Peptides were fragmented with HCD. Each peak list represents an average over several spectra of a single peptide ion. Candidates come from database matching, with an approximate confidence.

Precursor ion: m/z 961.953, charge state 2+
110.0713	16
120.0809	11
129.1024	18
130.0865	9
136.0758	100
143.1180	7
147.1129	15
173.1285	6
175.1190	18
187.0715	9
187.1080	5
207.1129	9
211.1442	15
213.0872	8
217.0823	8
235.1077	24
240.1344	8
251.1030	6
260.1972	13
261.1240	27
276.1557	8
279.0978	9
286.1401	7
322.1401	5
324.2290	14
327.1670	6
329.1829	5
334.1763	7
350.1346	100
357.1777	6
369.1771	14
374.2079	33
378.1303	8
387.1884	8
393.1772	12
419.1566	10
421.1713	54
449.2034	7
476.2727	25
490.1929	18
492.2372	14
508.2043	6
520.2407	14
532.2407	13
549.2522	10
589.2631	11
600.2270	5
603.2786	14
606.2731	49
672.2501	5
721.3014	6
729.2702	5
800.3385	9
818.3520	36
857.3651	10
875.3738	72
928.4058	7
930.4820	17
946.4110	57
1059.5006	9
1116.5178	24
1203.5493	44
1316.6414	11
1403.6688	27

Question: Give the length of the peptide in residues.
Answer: 20 residues.

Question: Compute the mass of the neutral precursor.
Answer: Taking the proton mass 1.00728 off the m/z and then multiplying by 2 gives 1921.891 Da.

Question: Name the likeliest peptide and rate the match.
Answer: ADYAVSISGIAGPDGGSEEK
Confidence: almost certain

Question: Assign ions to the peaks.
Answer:
mz,ion
129.1024,y1-H2O
130.0865,y1-NH3
136.0758,imm(Y)
147.1129,y1
187.0715,b2
187.1080,VS internal
207.1129,YA-CO internal
213.0872,PD internal
217.0823,SE internal
235.1077,YA internal
251.1030,DY-CO internal
276.1557,y2
279.0978,DY internal
322.1401,a3
329.1829,SGIA internal
334.1763,YAV internal
350.1346,b3
387.1884,y3-H2O
393.1772,a4
421.1713,b4
449.2034,DYAV internal
520.2407,b5
549.2522,y5
589.2631,b6-H2O
606.2731,y6
721.3014,y7
800.3385,y8-H2O
818.3520,y8
857.3651,y9-H2O
875.3738,y9
928.4058,y10-H2O
946.4110,y10
1059.5006,y11
1116.5178,y12
1203.5493,y13
1316.6414,y14
1403.6688,y15

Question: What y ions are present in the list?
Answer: y1, y2, y5, y6, y7, y8, y9, y10, y11, y12, y13, y14 and y15.

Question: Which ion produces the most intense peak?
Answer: Ion imm(Y) is the peak at m/z 136.0758: the immonium ion of tyrosine.

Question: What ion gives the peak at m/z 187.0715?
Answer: The signal at m/z 187.0715 corresponds to b2, namely the first 2 residues (AD), charge 1+.